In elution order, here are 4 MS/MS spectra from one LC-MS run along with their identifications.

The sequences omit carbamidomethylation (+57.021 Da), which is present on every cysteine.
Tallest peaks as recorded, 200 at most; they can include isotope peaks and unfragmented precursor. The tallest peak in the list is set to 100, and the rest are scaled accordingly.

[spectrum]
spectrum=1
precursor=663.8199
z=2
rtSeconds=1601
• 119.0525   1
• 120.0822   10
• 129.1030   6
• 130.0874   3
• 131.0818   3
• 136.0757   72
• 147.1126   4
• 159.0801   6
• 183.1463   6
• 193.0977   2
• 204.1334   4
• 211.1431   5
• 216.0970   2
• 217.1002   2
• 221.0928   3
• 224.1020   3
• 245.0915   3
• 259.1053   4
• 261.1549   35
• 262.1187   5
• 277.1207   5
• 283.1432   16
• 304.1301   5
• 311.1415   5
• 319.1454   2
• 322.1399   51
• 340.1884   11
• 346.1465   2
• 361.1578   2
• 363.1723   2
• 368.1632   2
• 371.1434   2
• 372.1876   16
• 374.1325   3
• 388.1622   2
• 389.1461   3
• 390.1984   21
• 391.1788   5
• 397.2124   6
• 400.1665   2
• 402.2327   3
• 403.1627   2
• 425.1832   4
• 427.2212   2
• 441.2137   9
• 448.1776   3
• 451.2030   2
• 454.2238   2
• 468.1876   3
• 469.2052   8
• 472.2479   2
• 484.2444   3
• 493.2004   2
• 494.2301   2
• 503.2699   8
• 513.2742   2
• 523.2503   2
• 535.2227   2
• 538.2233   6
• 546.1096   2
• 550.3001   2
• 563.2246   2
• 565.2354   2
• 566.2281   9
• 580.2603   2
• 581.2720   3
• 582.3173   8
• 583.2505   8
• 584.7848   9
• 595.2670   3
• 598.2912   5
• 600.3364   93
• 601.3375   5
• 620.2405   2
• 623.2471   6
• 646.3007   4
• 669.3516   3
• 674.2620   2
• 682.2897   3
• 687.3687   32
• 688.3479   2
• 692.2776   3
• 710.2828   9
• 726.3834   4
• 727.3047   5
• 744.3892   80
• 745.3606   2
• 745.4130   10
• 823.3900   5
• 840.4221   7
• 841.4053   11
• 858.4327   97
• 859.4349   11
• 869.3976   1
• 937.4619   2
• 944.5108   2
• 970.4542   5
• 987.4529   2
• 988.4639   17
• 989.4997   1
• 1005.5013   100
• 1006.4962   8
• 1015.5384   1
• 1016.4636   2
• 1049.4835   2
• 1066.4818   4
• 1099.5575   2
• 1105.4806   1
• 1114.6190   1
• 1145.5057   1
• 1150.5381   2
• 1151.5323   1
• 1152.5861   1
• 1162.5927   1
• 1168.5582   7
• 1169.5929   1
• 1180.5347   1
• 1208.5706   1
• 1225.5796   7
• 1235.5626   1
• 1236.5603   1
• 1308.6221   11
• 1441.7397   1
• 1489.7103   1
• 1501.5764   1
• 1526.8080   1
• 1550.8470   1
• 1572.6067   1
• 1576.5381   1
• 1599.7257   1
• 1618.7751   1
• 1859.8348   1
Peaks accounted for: [(147.1126, "y1 +K"), (204.1334, "y2 +G"), (261.1549, "y3 +G"), (390.1984, "y4 +E"), (600.3364, "y6 +PL"), (687.3687, "y7 +S"), (744.3892, "y8 +G"), (858.4327, "y9 +N"), (1005.5013, "y10 +F"), (1168.5582, "y11 +Y"), (584.7848, "y11^2"), (1225.5796, "y12 +G"), (322.1399, "b3 +TGY"), (469.2052, "b4 +F"), (583.2505, "b5 +N"), (727.3047, "b7 +GS"), (1066.4818, "b10 +PLE"), (1180.5347, "b12 +GG"), (129.1030, "y1-H2O"), (130.0874, "y1-NH3"), (372.1876, "y4-H2O"), (582.3173, "y6-H2O"), (669.3516, "y7-H2O"), (726.3834, "y8-H2O"), (840.4221, "y9-H2O"), (841.4053, "y9-NH3"), (988.4639, "y10-NH3"), (1150.5381, "y11-H2O"), (1208.5706, "y12-NH3"), (304.1301, "b3-H2O"), (451.2030, "b4-H2O"), (565.2354, "b5-H2O"), (566.2281, "b5-NH3"), (623.2471, "b6-NH3"), (710.2828, "b7-NH3"), (1105.4806, "b11-H2O"), (131.0818, "a2"), (441.2137, "a4"), (193.0977, "int GY-CO"), (211.1431, "int PL"), (221.0928, "int GY"), (259.1053, "int NGS"), (262.1187, "int FN"), (283.1432, "int YF-CO"), (311.1415, "int YF"), (340.1884, "int PLE"), (368.1632, "int GYF"), (425.1832, "int YFN"), (427.2212, "int SPLE"), (120.0822, "immonium F"), (136.0757, "immonium Y"), (601.3375, "y6 isotope"), (859.4349, "y9 isotope"), (1006.4962, "y10 isotope"), (1151.5323, "y11-H2O isotope")]
Proposed sequence: TGYFNGSPLEGGK, 0.99
Calculated mass: 1325.6252 Da

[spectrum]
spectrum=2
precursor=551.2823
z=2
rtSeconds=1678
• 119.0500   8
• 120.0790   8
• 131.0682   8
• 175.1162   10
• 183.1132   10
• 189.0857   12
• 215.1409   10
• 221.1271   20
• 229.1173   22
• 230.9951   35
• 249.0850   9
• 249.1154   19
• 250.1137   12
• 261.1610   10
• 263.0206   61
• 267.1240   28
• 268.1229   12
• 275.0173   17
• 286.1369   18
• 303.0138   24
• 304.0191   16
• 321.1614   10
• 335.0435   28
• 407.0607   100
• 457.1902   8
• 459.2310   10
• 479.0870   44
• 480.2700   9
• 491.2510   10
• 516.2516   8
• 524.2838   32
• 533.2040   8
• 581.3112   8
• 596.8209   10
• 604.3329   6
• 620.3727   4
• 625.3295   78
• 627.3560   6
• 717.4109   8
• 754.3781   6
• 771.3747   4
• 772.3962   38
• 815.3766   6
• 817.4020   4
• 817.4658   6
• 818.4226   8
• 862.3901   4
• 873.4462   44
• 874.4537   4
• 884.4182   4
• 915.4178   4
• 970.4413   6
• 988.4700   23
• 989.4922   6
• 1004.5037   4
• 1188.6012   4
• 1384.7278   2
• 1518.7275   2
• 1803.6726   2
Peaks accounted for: [(175.1162, "y1 +R"), (524.2838, "y4 +SVY"), (625.3295, "y5 +T"), (772.3962, "y6 +F"), (873.4462, "y7 +T"), (988.4700, "y8 +D"), (229.1173, "b2 +LD"), (754.3781, "y6-H2O"), (120.0790, "immonium F"), (874.4537, "y7 isotope")]
Proposed sequence: LDTFTSVYR, 0.99
Calculated mass: 1100.5502 Da

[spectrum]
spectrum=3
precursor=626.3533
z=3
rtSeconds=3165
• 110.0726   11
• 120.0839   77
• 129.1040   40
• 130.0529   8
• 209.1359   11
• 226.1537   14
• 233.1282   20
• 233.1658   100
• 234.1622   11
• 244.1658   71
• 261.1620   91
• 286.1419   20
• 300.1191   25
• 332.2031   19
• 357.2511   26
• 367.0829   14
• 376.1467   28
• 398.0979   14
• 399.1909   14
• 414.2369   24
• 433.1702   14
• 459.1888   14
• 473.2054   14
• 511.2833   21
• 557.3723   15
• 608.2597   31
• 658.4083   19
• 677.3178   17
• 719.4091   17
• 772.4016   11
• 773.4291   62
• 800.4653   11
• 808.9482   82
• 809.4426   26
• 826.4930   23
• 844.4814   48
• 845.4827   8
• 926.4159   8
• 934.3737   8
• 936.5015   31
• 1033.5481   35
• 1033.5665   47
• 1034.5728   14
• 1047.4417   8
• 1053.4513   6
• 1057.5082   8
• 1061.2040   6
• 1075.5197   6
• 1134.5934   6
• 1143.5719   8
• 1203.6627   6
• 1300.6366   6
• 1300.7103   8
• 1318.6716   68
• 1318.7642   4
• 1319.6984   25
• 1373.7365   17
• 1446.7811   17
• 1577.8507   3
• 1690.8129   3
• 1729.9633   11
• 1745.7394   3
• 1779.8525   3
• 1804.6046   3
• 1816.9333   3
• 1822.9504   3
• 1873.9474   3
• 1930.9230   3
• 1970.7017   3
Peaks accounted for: [(244.1658, "y2 +PK"), (357.2511, "y3 +L"), (557.3723, "y5 +TV"), (658.4083, "y6 +T"), (773.4291, "y7 +D"), (936.5015, "y8 +Y"), (1033.5481, "y9 +P"), (1134.5934, "y10 +T"), (1318.6716, "y12 +PS"), (1446.7811, "y13 +K"), (808.9482, "y15^2 +AV"), (1729.9633, "y16 +L"), (261.1620, "b2 +FL"), (332.2031, "b3 +A"), (844.4814, "b8"), (226.1537, "y2-H2O"), (826.4930, "b8-H2O"), (414.2369, "b8-NH3^2"), (233.1658, "a2"), (376.1467, "int PYD"), (809.4426, "y15^2 isotope"), (845.4827, "b8 isotope")]
Proposed sequence: FLAVKPSTPYDTTVLPK, 0.99
Calculated mass: 1876.0346 Da

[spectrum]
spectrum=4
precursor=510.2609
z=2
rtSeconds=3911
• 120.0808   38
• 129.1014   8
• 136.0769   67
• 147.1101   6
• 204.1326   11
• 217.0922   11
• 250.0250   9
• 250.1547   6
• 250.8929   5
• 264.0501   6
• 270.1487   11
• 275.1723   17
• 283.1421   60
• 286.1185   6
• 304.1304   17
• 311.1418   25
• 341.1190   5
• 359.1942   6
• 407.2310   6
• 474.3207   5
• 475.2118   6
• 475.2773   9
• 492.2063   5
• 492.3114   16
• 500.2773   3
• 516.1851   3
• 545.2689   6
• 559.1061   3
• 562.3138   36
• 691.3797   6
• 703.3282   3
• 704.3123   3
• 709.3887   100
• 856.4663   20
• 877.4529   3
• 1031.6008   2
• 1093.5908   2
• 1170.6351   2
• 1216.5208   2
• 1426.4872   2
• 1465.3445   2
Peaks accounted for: [(147.1101, "y1 +K"), (204.1326, "y2 +G"), (275.1723, "y3 +A"), (562.3138, "y6 +SSL"), (709.3887, "y7 +F"), (856.4663, "y8 +F"), (311.1418, "b2 +YF"), (129.1014, "y1-H2O"), (691.3797, "y7-H2O"), (283.1421, "a2"), (359.1942, "int SSLA"), (120.0808, "immonium F"), (136.0769, "immonium Y")]
Proposed sequence: YFFSSLAGK, 0.90
Calculated mass: 1018.5124 Da

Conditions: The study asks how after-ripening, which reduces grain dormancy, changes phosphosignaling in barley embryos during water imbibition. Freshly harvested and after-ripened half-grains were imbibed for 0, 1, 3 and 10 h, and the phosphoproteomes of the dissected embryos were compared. Sample details: organism: Hordeum vulgare; strain: Golden Promise; material: embryo; extract: phosphopeptide enrichment (HAMMOC, titania). Protein cleavage by trypsin. These spectra were measured on TripleTOF 5600.